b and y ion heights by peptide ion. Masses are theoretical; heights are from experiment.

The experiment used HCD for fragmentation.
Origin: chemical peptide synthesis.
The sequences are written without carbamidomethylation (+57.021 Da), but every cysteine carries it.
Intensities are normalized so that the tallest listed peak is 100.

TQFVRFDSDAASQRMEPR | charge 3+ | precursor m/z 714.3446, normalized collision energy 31
175.119; 8 [y1] | 230.114; 8 [b2] | 272.172; 100 [y2] |
377.182; 3 [b3] | 408.711; 1 [y6^2] | 523.264; 54 [y9^2] |
532.255; 3 [y4] | 548.757; 2 [b9^2] | 584.275; 2 [b10^2] |
624.294; 16 [y11^2] | 632.352; 1 [b5] | 681.807; 1 [y12^2] |
755.341; 4 [y13^2] | 805.390; 3 [b14^2] | 870.910; 4 [b15^2] |
894.447; 9 [b7] | 935.431; 98 [b16^2] | 983.957; 2 [b17^2] |
1096.506; 21 [b9] | 1167.543; 1 [b10] | 1238.580; 1 [b11]

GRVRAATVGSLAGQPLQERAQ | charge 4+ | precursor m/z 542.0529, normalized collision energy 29
147.076; 4 [y1] | 218.114; 1 [y2] | 316.162; 1 [y5^2] |
319.186; 1 [b10^3] | 356.881; 1 [b11^3] | 372.704; 1 [y6^2] |
374.215; 4 [y3] | 380.560; 5 [b12^3] | 399.567; 3 [b13^3] |
421.230; 44 [y7^2] | 434.759; 1 [b9^2] | 442.253; 1 [b14^3] |
474.604; 2 [b15^3] | 478.275; 23 [b10^2] | 503.257; 16 [y4] |
513.770; 2 [y9^2] | 534.817; 65 [b11^2] | 570.336; 63 [b12^2] |
597.999; 1 [b18^3] | 598.847; 41 [b13^2] | 631.316; 48 [y5] |
650.033; 3 [b19^3] | 662.876; 100 [b14^2] | 744.400; 15 [y6] |
767.944; 2 [b16^2] | 841.453; 59 [y7] | 1026.533; 1 [y9] |
1196.686; 1 [b13]

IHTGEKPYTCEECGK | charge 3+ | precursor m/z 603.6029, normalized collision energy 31
147.113; 4 [y1] | 204.134; 6 [y2] | 251.150; 70 [b2] |
352.198; 9 [b3] | 364.165; 9 [y3] | 382.208; 1 [b7^2] |
442.168; 1 [y7^2] | 463.740; 2 [b8^2] | 493.208; 5 [y4] |
514.264; 2 [b9^2] | 538.262; 3 [b5] | 572.226; 11 [y9^2] |
594.279; 1 [b10^2] | 622.250; 5 [y5] | 636.273; 11 [y10^2] |
666.357; 3 [b6] | 700.795; 1 [y11^2] | 723.322; 1 [b12^2] |
729.305; 19 [y12^2] | 779.829; 100 [y13^2] | 782.281; 10 [y6] |
848.359; 6 [y14^2] | 883.328; 14 [y7] | 1046.392; 5 [y8] |
1143.445; 30 [y9] | 1271.539; 2 [y10]

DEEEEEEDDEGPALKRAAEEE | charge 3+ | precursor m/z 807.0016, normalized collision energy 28
148.060; 10 [y1] | 245.077; 96 [b2] | 374.119; 38 [b3] |
416.712; 3 [y7^2] | 503.162; 15 [b4] | 585.809; 19 [y11^2] |
632.205; 5 [b5] | 650.331; 21 [y12^2] | 704.321; 11 [y6] |
707.844; 23 [y13^2] | 765.358; 38 [y14^2] | 829.879; 59 [y15^2] |
832.416; 11 [y7] | 894.400; 85 [y16^2] | 945.500; 4 [y8] |
958.921; 100 [y17^2] | 1023.443; 62 [y18^2] | 1087.964; 63 [y19^2] |
1113.590; 4 [y10] | 1170.611; 11 [y11] | 1299.654; 4 [y12]

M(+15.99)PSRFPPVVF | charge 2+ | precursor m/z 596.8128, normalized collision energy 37
166.086; 45 [y1] | 245.095; 4 [b2] | 265.155; 22 [y2] |
318.152; 45 [b5^2] | 366.679; 100 [b6^2] | 415.205; 47 [b7^2] |
461.276; 3 [y4] | 464.739; 4 [b8^2] | 488.229; 10 [b4] |
558.329; 8 [y5] | 635.297; 46 [b5] | 732.350; 4 [b6] |
928.471; 65 [b8] | 948.530; 3 [y8] | 1027.539; 7 [b9] |
1045.583; 6 [y9]